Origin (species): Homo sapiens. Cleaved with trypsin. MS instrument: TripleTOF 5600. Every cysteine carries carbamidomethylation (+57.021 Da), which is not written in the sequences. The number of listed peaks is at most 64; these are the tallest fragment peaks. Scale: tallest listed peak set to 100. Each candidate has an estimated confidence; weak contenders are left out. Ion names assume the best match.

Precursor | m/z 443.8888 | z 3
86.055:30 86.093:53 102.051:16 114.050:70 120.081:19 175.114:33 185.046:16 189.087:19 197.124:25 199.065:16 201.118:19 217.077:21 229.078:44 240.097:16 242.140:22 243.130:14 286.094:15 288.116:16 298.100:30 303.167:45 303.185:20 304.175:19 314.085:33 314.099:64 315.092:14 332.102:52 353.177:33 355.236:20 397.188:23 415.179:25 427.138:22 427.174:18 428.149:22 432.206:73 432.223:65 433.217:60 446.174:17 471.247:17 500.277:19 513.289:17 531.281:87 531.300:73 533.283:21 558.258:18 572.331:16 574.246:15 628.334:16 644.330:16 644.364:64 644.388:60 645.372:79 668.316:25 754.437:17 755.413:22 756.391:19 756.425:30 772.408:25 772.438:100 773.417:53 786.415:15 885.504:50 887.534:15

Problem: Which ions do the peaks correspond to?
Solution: 175.114 (y1 +R), 531.281 (y4 +VEQ), 644.364 (y5 +L), 885.504 (y7 +LQ), 229.078 (b2 +[Acetyl]-AD), 298.100 (b3-H2O), 427.138 (b4-H2O), 288.116 (a3), 332.102 (internal DSE)

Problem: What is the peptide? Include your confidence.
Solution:
1. [Acetyl]-ADSELQLVEQR [99%]

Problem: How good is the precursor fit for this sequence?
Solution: That is an error of -9.5 ppm, since the calculated m/z is 443.8930.

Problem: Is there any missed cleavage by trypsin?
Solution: Count: 0.